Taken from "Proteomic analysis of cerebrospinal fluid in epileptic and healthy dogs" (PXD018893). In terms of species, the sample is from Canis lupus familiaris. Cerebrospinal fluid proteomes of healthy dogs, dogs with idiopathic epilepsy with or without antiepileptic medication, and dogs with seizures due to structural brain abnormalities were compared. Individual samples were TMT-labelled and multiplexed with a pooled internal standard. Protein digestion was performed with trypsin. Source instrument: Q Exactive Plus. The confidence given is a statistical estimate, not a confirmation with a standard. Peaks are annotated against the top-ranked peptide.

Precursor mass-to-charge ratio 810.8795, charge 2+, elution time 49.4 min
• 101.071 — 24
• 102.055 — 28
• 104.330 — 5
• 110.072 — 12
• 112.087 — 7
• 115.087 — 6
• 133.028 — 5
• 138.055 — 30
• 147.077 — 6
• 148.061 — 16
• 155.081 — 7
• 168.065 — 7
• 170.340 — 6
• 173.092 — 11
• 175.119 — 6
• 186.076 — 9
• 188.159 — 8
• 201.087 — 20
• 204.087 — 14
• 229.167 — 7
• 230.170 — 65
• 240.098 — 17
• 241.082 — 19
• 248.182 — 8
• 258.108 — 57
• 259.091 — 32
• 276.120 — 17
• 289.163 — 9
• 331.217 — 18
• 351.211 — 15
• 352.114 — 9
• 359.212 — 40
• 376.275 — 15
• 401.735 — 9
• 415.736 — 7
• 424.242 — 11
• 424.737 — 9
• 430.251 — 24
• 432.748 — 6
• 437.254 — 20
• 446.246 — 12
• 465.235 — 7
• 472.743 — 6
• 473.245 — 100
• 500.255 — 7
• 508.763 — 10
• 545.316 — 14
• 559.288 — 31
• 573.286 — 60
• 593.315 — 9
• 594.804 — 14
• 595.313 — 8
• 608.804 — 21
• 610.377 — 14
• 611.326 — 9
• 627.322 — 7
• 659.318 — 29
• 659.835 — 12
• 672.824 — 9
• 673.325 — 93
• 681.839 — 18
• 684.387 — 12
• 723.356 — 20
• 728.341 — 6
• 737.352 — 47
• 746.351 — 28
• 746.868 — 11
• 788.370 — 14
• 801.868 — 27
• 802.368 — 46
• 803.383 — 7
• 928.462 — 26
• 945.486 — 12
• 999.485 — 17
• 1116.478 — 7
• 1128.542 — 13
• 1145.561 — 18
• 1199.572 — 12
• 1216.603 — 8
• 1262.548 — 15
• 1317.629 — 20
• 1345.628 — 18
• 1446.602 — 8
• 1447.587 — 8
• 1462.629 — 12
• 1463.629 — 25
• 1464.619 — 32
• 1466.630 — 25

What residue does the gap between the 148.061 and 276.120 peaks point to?
The peaks are 128.059 apart, matching glutamine (Q) with residue mass 128.059.

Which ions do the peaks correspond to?
473.245  b6(2+)
673.325  b10(2+)
230.170  cleaved tag
573.286  b8(2+)
258.108  y2-H2O
737.352  b11(2+)
802.368  precursor-NH3(2+)
359.212  b1
259.091  y2-NH3
102.055  E immonium
801.868  precursor-H2O(2+)
928.462  b6-NH3
101.071  Q immonium
608.804  b9(2+)
201.087  internal-AE
331.217  a1
1145.561  b8
1345.628  b10
999.485  b7-NH3
276.120  y2
148.061  y1
1262.548  y11
545.316  b3
1128.542  b8-NH3
446.246  b2
684.387  b4-NH3
945.486  b6
1199.572  b9-NH3
173.092  internal-AE-CO
508.763  b7(2+)
1216.603  b9
500.255  b7-NH3(2+)
112.087  R-NH3 immonium
728.341  b11-H2O(2+)

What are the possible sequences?
* [TMT6plex]-ESVREDAEAEQE, probability 0.99

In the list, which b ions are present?
b1, b2, b3, b6, b7, b8, b9, b10 and b11.